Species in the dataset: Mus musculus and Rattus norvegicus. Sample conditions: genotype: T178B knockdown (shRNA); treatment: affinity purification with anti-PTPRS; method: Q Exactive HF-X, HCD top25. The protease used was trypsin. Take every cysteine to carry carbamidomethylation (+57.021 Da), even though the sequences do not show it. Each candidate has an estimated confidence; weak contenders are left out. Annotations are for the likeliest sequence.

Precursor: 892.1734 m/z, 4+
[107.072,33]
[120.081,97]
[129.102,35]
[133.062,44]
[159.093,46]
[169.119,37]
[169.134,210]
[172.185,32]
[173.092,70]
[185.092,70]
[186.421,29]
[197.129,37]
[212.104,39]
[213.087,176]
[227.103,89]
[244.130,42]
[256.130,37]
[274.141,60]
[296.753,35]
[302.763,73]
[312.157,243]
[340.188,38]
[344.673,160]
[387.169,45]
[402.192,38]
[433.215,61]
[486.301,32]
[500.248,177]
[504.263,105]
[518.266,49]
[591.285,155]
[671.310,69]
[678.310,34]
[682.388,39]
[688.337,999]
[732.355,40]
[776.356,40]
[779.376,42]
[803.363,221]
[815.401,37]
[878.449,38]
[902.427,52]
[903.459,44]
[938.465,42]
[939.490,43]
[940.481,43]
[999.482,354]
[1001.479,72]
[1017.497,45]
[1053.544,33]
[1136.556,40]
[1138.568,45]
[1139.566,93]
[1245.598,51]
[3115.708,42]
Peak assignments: 433.215 is y4 | 591.285 is y6 | 688.337 is y7 | 344.673 is y7++ | 803.363 is y8 | 402.192 is y8++ | 902.427 is y9 | 999.482 is y10 | 500.248 is y10++ | 1138.568 is y20++ | 173.092 is b2 | 274.141 is b3 | 518.266 is b5 | 671.310 is y7-NH3 | 256.130 is b3-H2O | 387.169 is b4-H2O | 169.134 is int(PV-CO) | 185.092 is int(PS) | 197.129 is int(PV) | 212.104 is int(NP) | 213.087 is int(PD) | 227.103 is int(PE) | 244.130 is int(KD) | 312.157 is int(PVD) | 340.188 is int(PEI) | 120.081 is imm F | 159.093 is imm W
Suggested sequence: TATMLCAASGNPDPEITWFKDFLPVDPSASNGR
Est. probability: 90%
Calculated mass: 3564.6654 Da
Mass error: -0.2 ppm
Intensity explained: 74%